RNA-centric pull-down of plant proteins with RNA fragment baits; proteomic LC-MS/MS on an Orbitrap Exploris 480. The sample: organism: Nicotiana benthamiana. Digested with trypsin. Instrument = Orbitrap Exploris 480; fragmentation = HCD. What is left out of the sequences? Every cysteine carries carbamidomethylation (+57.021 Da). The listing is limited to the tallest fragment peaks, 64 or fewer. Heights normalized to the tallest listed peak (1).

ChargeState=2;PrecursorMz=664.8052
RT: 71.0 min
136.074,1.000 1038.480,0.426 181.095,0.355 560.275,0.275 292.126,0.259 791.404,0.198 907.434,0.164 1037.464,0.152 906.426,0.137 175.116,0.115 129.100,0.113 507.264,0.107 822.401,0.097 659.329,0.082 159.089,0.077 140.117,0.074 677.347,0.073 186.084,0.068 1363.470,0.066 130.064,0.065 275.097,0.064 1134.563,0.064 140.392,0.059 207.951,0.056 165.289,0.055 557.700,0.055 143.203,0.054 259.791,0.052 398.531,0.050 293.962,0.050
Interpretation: YQMDGQVFQGR
Certainty: confident
PTMs: none
Molecular formula: C57H85N17O18S
Monoisotopic mass: 1327.5979 Da
Precursor error: -1.6 ppm
Stretches of unproven order: Y1-Q2, G5-V7, F8-G10
Labelled peaks:
| m/z | ion |
|---|---|
| 175.116 | y1 |
| 507.264 | y4 |
| 791.404 | y7 |
| 906.426 | y8 |
| 1037.464 | y9 |
| 292.126 | b2 |
| 275.097 | b2-17 |
| 186.084 | int GQ |
| 136.074 | imm(Y) |